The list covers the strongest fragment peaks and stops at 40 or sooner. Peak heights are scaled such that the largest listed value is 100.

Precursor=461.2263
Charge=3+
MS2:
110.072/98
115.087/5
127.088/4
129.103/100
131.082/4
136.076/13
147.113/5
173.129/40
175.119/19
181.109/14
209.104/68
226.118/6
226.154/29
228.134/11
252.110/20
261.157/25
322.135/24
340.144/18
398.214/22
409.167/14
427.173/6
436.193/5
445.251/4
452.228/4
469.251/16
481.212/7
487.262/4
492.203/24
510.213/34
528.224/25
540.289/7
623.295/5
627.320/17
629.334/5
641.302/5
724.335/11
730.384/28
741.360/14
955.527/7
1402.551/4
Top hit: HAMSTLNSAAHNK (0.99)
Mods: none; Chemical formula: C56H92N20O19S; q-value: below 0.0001; Source protein: Cullin binding protein CanA (NCU08875, V5IKW9); Protein's organism: Neurospora crassa
Assignments:
| m/z | ion |
|---|---|
| 110.072 | imm(H) |
| 129.103 | y1-H2O |
| 131.082 | y2(2+) |
| 147.113 | y1 |
| 181.109 | a2 |
| 209.104 | b2 |
| 228.134 | int LN |
| 252.110 | int HN |
| 261.157 | y2 |
| 322.135 | b3-H2O |
| 340.144 | b3 |
| 398.214 | y3 |
| 409.167 | b4-H2O |
| 427.173 | b4 |
| 452.228 | y4-NH3 |
| 469.251 | y4 |
| 510.213 | b5-H2O |
| 528.224 | b5 |
| 540.289 | y5 |
| 623.295 | b6-H2O |
| 627.320 | y6 |
| 641.302 | b6 |
| 724.335 | y7-NH3 |
| 741.360 | y7 |

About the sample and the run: The sample originates from Neurospora crassa. The sample: strain: FGSC 2489; genotype: wild type; medium: Vogel's salts, pre-grown on 2% sucrose; treatment: D-galacturonic acid + L-rhamnose; dose: 1 mM each; time: 2 minute. Digestion protease: trypsin. MS instrument: Q Exactive.